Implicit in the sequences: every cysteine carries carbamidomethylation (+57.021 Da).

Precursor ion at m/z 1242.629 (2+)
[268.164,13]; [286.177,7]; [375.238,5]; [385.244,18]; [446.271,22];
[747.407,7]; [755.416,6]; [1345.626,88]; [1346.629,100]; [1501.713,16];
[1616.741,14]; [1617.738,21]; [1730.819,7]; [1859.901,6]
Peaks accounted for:
| m/z | ion |
|---|---|
| 1346.63 | y13 13C |
| 1345.63 | y13 |
| 446.27 | y4 |
| 1617.74 | y16 13C |
| 385.24 | b4 |
| 1501.71 | y15 |
| 1616.74 | y16 |
| 268.16 | b3-H2O |
| 286.18 | b3 |
| 747.41 | y7 |
| 375.24 | y3 |
Candidate: ATLVLQEIDGVPEAADDSVDASLR
Confidence: 90%
Mods: none
Theoretical neutral mass: 2483.2391 Da
Intensity explained: 94%
Precursor neutral mass: 2483.243 Da

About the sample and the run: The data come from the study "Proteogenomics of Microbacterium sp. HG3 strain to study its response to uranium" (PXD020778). The sample comes from Microbacterium sp. The digest was prepared with trypsin. The data come from Q Exactive HF.